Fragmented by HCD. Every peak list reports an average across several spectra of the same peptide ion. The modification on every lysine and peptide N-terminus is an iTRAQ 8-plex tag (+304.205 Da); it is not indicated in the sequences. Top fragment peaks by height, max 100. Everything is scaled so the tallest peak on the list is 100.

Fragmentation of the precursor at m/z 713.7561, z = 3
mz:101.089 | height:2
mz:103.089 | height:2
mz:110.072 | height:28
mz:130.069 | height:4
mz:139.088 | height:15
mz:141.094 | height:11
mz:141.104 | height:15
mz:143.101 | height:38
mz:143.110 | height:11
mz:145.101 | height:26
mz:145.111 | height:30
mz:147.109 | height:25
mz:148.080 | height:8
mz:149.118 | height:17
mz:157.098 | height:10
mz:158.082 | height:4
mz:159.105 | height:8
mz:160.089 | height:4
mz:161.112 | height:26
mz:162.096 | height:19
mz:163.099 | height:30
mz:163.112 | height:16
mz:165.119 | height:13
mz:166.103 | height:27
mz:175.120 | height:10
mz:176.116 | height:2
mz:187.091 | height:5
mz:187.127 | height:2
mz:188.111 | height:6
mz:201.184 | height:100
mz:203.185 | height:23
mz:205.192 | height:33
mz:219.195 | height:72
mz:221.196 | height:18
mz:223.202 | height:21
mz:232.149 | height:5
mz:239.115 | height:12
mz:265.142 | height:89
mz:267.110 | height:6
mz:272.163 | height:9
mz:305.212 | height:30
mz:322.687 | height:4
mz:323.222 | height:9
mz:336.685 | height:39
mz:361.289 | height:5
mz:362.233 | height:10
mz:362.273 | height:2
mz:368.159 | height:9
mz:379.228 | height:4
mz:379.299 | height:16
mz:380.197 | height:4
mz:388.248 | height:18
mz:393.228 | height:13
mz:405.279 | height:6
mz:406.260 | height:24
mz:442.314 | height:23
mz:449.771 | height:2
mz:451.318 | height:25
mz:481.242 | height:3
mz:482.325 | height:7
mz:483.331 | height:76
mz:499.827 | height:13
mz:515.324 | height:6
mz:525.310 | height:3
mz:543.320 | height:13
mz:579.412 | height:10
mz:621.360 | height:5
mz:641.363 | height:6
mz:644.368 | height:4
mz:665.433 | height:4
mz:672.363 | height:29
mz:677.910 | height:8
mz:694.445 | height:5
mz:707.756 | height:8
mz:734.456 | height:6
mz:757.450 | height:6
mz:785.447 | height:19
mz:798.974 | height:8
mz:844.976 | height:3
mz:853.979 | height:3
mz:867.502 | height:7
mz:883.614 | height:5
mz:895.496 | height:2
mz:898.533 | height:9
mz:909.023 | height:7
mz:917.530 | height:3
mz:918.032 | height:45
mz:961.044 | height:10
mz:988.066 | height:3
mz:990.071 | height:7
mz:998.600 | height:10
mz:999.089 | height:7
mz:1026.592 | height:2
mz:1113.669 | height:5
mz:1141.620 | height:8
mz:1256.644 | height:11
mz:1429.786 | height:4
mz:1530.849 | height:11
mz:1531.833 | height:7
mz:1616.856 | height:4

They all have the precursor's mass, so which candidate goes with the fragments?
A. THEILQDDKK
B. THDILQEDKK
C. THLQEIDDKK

A, THEILQDDKK. Matched b and y fragment ions: 22 for A, 12 for B and 14 for C.

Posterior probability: 99%
Fragment assignments:
- immonium H, 110.072
- b2²⁺, 272.163
- tag ion, 305.212
- b3²⁺, 336.685
- HEI internal, 380.197
- b4²⁺, 393.228
- b1, 406.260
- y2²⁺, 442.314
- b5²⁺, 449.771
- y1, 451.318
- y3²⁺, 499.827
- a2, 515.324
- b2-H2O, 525.310
- b2, 543.320
- a3, 644.368
- b3, 672.363
- y6²⁺, 677.910
- parent-H2O³⁺, 707.756
- y7²⁺, 734.456
- a4, 757.450
- b4, 785.447
- y8²⁺, 798.974
- b9²⁺, 844.976
- y9²⁺, 867.502
- y2, 883.614
- b5, 898.533
- a6, 998.600
- b6, 1026.592
- y4, 1113.669
- b7, 1141.620
- b8, 1256.644